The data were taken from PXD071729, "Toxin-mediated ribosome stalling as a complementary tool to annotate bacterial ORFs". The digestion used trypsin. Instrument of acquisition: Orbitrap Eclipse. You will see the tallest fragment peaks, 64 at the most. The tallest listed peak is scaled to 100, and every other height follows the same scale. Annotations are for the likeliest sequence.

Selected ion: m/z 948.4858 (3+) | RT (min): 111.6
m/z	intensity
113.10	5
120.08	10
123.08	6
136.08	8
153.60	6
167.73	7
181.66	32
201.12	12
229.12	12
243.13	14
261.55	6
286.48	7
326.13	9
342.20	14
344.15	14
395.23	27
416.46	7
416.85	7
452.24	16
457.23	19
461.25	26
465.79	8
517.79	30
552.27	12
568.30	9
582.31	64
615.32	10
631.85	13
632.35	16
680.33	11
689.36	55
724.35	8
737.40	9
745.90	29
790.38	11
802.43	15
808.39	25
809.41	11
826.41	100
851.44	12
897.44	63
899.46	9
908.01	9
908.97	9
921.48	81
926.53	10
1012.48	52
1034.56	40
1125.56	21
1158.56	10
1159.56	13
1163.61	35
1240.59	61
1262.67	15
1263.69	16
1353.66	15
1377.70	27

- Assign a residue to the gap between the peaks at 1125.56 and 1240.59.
  They sit 115.03 apart, and that matches aspartate (D) (residue mass 115.03).

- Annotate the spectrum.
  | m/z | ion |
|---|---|
| 395.23 | y3 +TFK |
| 615.32 | y5 +GY |
| 826.41 | y7 +PN |
| 897.44 | y8 +A |
| 1012.48 | y9 +D |
| 1125.56 | y10 +L |
| 1240.59 | y11 +D |
| 1353.66 | y12 +L |
| 808.39 | b8 |
| 921.48 | b9 +I |
| 461.25 | b9++ |
| 1034.56 | b10 +I |
| 517.79 | b10++ |
| 1163.61 | b11 +E |
| 582.31 | b11++ |
| 1262.67 | b12 +V |
| 631.85 | b12++ |
| 1377.70 | b13 +D |
| 689.36 | b13++ |
| 745.90 | b14++ +L |
| 802.43 | b15++ +L |
| 790.38 | b8-H2O |
| 452.24 | b9-H2O++ |
| 851.44 | b16-NH3++ |
| 201.12 | internal SI |
| 229.12 | internal EV |
| 243.13 | internal IE |
| 326.13 | internal EVD-H2O |
| 342.20 | internal IEV |
| 344.15 | internal EVD |
| 457.23 | internal IEVD |
| 120.08 | immonium F |
| 136.08 | immonium Y |
| 632.35 | b12++ iso1 |

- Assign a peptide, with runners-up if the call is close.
  RPGESPPSIIEVDLLDLDAPNGYTFK
Confidence: 0.99

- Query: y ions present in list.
  y3, y5, y7, y8, y9, y10, y11 and y12.

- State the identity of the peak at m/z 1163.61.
  mz=1163.61; ion=b11; description=the first 11 residues (RPGESPPSIIE), charge 1+